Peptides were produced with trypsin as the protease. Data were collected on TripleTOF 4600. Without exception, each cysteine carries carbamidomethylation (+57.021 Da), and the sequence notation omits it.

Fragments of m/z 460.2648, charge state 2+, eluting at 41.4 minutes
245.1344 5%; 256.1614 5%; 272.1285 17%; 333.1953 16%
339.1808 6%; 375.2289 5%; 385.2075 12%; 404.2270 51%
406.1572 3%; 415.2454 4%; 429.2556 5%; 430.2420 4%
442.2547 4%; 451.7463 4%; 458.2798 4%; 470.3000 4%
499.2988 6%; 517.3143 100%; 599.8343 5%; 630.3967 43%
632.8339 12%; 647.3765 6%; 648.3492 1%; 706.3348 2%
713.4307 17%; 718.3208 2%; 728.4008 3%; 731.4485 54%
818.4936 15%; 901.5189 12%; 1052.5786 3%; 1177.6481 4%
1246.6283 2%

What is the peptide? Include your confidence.
TSTILAASR
Probability: 99%

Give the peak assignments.
404.2270 → y4
517.3143 → y5 +L
630.3967 → y6 +I
731.4485 → y7 +T
499.2988 → y5-H2O
713.4307 → y7-H2O
272.1285 → b3-H2O
385.2075 → b4-H2O
451.7463 → precursor-NH3++

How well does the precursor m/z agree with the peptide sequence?
The mass error is +1.7 ppm, as the calculated m/z is 460.2640.